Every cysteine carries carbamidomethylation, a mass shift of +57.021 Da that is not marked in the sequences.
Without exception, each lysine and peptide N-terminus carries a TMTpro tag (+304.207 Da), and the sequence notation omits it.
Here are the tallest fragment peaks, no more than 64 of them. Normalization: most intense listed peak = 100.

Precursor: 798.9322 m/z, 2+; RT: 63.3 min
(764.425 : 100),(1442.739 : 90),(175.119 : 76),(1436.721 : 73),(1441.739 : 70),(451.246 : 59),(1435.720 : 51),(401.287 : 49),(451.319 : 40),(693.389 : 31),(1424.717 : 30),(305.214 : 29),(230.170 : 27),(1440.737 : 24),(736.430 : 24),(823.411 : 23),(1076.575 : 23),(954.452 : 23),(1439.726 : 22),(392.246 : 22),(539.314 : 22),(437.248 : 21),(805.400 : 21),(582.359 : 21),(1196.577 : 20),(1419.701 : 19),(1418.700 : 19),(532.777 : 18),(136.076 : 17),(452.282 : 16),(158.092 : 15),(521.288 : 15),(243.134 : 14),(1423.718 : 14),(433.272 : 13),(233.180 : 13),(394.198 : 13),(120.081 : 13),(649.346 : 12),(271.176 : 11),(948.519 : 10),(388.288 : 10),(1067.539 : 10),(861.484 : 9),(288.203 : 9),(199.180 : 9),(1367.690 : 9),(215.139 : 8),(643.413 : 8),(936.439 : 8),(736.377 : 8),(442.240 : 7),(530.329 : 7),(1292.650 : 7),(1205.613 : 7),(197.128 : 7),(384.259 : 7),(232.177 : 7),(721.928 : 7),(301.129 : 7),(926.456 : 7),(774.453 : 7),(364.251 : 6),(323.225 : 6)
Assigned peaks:
175.119	y1 +R
288.203	y2 +L
401.287	y3 +L
530.329	y4 +E
643.413	y5 +L
774.453	y6 +M
861.484	y7 +S
948.519	y8 +S
1076.575	y9 +Q
1205.613	y10 +E
392.246	b1 +S
521.288	b2 +E
649.346	b3 +Q
736.377	b4 +S
823.411	b5 +S
954.452	b6 +M
1067.539	b7 +L
1196.577	b8 +E
158.092	y1-NH3
271.176	y2-NH3
384.259	y3-NH3
805.400	b5-H2O
936.439	b6-H2O
364.251	a1
926.456	a6
305.214	tag ion
Likeliest peptide: SEQSSMLELLR - high
Bond coverage: 10 of 10
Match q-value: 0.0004

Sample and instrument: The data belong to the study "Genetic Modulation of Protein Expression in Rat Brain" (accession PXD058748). Species: Rattus norvegicus. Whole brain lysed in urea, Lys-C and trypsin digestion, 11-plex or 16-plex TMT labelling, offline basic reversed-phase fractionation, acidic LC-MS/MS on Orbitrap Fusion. Sample conditions: material: whole brain. The peptides come from proteins digested with trypsin. Mass spectrometer Orbitrap Fusion, fragmentation HCD.